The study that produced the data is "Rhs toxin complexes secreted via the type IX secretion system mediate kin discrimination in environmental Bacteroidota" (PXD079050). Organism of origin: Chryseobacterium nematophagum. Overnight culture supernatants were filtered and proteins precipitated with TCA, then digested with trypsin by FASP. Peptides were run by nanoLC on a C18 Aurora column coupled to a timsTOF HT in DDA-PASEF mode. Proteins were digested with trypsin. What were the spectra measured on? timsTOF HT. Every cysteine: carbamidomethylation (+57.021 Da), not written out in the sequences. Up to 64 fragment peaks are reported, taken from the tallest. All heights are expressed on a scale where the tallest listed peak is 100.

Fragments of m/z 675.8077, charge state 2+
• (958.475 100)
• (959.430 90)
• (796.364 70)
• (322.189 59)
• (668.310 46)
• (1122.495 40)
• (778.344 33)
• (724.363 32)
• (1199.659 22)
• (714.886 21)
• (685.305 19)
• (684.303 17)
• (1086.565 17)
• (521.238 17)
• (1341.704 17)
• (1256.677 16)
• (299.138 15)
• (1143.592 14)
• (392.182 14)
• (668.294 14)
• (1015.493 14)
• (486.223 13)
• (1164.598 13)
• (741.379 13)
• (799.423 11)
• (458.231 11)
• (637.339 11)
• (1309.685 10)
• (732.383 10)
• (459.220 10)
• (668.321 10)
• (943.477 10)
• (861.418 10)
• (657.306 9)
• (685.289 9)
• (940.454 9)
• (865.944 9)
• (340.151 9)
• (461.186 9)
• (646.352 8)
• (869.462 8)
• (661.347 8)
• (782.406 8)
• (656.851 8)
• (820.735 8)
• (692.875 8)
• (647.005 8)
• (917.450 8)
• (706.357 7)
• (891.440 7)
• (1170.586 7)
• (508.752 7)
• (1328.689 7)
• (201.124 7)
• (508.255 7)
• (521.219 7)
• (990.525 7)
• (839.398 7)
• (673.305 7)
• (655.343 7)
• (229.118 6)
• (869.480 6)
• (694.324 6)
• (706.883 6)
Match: DLYYQFENMK
Reliability: 0.99
Bonds covered: 6 of 9 | Protein: T9SS C-terminal target domain-containing protein (D1632_17430, A0A3M7L5T4) | Position in protein: 386-395 | Neutral mass: 1349.601 Da
Fragment ions:
521.238 y4
668.310 y5
796.364 y6
1122.495 y8
229.118 b2
392.182 b3
959.430 b7
778.344 y6-H2O
201.124 a2